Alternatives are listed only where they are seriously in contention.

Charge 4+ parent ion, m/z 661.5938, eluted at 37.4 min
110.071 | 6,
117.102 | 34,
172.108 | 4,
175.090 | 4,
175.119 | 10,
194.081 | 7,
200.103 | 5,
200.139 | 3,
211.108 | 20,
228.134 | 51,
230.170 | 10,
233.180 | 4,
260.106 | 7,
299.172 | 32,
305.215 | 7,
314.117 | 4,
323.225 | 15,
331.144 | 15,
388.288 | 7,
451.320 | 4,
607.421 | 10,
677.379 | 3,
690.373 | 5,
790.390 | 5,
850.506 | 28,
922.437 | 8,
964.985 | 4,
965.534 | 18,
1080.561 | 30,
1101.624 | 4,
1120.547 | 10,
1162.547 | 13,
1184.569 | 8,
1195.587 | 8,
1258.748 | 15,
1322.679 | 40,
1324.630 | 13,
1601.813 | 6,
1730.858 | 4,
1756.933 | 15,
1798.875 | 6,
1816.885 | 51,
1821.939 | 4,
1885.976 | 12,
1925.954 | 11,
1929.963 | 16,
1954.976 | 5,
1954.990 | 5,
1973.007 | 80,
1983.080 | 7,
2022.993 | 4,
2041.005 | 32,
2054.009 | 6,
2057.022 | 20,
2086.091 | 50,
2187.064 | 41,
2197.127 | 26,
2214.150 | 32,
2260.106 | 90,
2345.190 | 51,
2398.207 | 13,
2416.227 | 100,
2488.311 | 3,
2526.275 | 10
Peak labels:
172.108 internal-QA-CO
175.119 y1
200.103 internal-QA
200.139 a2
211.108 b2-NH3
228.134 b2
260.106 internal-MQ
299.172 b3
305.215 intact tag
331.144 internal-QAM
607.421 y2
677.379 internal-K(+304.21)ED
850.506 y4
965.534 y5
1080.561 y6
1195.587 y7
1324.630 y8
1756.933 y9
1885.976 y10
1954.990 y11-H2O
1973.007 y11
2086.091 y12
2197.127 y13-NH3
2214.150 y13
2345.190 y14
2398.207 y15-H2O
2416.227 y15
2526.275 y16-H2O
Rank 1: VQAMQISEK(+304.21)EDDDNEK(+304.21)R
ID confidence: 99%
Chemical formula: C97[13C]14H185N27[15N]4O40S | Monoisotopic mass: 2642.3467 Da | Precursor mass error: -0.2 ppm | Protein's organism: Rattus norvegicus | Neutral mass: 2642.346 Da | Order not shown by the fragments: V1-Q2, N14-E15

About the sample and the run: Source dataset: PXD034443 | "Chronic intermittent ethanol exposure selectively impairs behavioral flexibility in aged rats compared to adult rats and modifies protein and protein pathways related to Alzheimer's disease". Taxon: Rattus norvegicus. The sample: material: hippocampus; time: young adult (8 weeks old at start); tmt mix: ethanol gavage and water gavage rats; fraction: 12. The protein sample was treated with trypsin for digestion. Acquired on Q Exactive HF.